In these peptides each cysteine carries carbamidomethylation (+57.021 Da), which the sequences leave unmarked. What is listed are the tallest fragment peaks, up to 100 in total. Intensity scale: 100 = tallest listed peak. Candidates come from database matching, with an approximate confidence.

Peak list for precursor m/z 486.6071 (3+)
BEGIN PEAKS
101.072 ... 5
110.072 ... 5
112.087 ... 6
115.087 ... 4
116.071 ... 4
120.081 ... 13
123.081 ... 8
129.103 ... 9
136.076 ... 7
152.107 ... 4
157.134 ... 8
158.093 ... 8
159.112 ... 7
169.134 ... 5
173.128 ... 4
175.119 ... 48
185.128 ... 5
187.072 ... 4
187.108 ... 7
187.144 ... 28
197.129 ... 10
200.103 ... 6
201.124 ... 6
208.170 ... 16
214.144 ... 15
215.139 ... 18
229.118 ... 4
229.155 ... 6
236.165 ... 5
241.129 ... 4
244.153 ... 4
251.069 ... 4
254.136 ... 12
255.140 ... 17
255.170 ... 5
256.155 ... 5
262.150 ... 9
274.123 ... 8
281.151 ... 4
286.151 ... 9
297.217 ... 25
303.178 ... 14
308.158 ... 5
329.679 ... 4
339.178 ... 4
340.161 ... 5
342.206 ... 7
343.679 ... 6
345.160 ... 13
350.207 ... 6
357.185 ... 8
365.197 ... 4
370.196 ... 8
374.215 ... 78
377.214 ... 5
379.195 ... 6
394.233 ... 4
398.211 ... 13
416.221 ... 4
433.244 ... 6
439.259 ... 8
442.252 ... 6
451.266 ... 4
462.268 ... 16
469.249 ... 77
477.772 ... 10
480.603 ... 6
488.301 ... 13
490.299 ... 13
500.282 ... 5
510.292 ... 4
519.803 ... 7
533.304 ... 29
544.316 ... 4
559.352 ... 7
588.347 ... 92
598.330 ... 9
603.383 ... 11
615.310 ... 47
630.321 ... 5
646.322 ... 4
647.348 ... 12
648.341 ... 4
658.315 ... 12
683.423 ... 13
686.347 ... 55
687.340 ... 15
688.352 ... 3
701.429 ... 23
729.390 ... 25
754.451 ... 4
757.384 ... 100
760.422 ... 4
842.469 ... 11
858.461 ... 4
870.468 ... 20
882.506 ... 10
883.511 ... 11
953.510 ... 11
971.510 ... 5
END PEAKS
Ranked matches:
  TRELDAALTLAQR (prob. 0.99)
Error: -0.2 ppm
Intensity explained: 55%
From protein: Probable cytosol aminopeptidase (pepA, Q1D2K4)
Organism: Myxococcus xanthus
Precursor neutral mass: 1456.799 Da
Residues whose order the peaks leave open: T1-L4
Peaks accounted for:
- y1, 175.119
- y2, 303.178
- y3, 374.215
- y4++, 244.153
- y5, 588.347
- y6, 701.429
- b4, 500.282
- b5, 615.310
- b5++, 308.158
- b6, 686.347
- b6++, 343.679
- b7, 757.384
- b7++, 379.195
- b8, 870.468
- b9, 971.510
- y1-NH3, 158.093
- y2-NH3, 286.151
- y3-NH3, 357.185
- y6-H2O, 683.423
- y7-H2O, 754.451
- b2-NH3, 241.129
- b9-H2O, 953.510
- a7, 729.390
- a8, 842.469
- precursor-H2O+++, 480.603
- int AL-CO, 157.134
- int AL, 185.128
- int DA, 187.072
- int LT-CO, 187.144
- int LT-H2O, 197.129
- int AQ, 200.103
- int LD-CO, 201.124
- int LT, 215.139
- int LD, 229.118
- immonium Q, 101.072
- immonium R-NH3, 112.087

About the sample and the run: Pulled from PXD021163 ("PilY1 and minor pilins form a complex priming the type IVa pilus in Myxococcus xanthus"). Sample source (organism): Myxococcus xanthus DK 1622. Recorded for this sample: strain: DK1622 derivative. The digest was prepared with trypsin. Spectrometer: Q Exactive.